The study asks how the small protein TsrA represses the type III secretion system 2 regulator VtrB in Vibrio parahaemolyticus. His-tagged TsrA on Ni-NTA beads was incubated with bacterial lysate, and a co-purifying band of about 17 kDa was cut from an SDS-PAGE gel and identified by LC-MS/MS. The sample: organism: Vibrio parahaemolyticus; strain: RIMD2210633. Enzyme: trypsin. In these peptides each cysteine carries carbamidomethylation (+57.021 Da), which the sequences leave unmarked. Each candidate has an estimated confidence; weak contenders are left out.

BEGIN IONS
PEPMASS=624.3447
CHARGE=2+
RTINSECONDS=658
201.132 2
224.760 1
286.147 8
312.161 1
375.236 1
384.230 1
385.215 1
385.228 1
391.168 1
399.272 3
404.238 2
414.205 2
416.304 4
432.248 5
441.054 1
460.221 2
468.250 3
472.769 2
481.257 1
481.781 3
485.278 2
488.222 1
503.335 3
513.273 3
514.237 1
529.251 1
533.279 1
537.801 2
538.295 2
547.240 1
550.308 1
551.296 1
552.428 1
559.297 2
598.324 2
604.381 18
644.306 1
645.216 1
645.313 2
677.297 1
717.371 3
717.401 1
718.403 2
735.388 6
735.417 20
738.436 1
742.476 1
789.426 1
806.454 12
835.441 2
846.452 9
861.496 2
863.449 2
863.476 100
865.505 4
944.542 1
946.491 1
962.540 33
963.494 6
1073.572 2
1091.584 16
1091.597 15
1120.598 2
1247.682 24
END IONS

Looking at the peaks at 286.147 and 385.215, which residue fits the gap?
Gap: 99.068 | Match: valine (V) | Residue mass: 99.068

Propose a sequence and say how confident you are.
1. GVEVGAMTSLRK (prob. 0.99)

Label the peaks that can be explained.
416.304 (y(3)), 503.335 (y(4)), 604.381 (y(5)), 735.417 (y(6)), 806.454 (y(7)), 863.476 (y(8)), 432.248 (y(8)^2), 962.540 (y(9)), 481.781 (y(9)^2), 1091.584 (y(10)), 286.147 (b(3)), 385.215 (b(4)), 513.273 (b(6)), 644.306 (b(7)), 551.296 (b(11)^2), 399.272 (y(3)-NH3), 717.401 (y(6)-H2O), 718.403 (y(6)-NH3), 789.426 (y(7)-NH3), 846.452 (y(8)-NH3), 944.542 (y(9)-H2O), 472.769 (y(9)-H2O^2), 1073.572 (y(10)-H2O), 485.278 (a(6)), 1247.682 (prec), 391.168 (AMTS internal)

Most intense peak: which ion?
That's y(8) at m/z 863.476, in other words the last 8 residues (GAMTSLRK), charge 1+.

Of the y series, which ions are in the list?
y3, y4, y5, y6, y7, y8, y9 and y10.

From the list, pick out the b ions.
b3, b4, b6, b7 and b11.

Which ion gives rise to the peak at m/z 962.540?
Identity of m/z 962.540: y(9) - the last 9 residues (VGAMTSLRK), charge 1+.